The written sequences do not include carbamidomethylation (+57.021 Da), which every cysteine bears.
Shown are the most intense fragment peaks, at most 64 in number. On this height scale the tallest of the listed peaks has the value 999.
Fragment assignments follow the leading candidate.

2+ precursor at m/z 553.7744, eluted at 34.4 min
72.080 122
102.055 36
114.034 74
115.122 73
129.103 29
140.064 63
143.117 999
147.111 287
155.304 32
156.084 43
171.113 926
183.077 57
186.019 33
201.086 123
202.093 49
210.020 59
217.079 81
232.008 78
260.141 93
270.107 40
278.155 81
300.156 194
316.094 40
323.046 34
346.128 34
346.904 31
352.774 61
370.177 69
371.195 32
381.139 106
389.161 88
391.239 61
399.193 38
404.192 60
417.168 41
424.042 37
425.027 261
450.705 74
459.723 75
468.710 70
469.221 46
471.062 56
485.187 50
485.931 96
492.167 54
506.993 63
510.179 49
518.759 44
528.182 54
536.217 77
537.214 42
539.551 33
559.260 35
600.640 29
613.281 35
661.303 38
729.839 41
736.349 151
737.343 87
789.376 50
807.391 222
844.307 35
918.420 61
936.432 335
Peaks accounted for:
147.111,y1 +K
278.155,y2 +M
391.239,y3 +I
736.349,y6 +SEE
807.391,y7 +A
404.192,y7 2+
936.432,y8 +E
171.113,b2 +AV
300.156,b3 +E
371.195,b4 +A
129.103,y1-H2O
260.141,y2-H2O
789.376,y7-H2O
918.420,y8-H2O
459.723,y8-H2O 2+
143.117,a2
183.077,internal EA-H2O
201.086,internal EA
72.080,immonium V
102.055,immonium E
Leading candidate: AVEASEEIMK (confident)
Elemental formula: C46H79N11O18S
Theoretical neutral mass: 1105.5325 Da
Precursor mass error: +1.6 ppm
Explained intensity: 61%
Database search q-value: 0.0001
Observed mass: 1105.534 Da

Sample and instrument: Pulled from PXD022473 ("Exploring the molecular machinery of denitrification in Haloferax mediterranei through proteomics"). The sample derives from Haloferax mediterranei ATCC 33500. Recorded for this sample: strain: R-4 (ATCC 33500); material: membrane fraction (detergent micelles); genotype: wild type; treatment: anaerobic with 50 mM nitrate (denitrifying); time: 6 days anaerobic incubation; medium: 20% salt water with 0.5% yeast extract; extract: Triton X-100 solubilised membrane proteins; method: reversed-phase peptide LC, positive ESI QTOF, Auto MS/MS. Digested with trypsin. Fragmentation type: CID.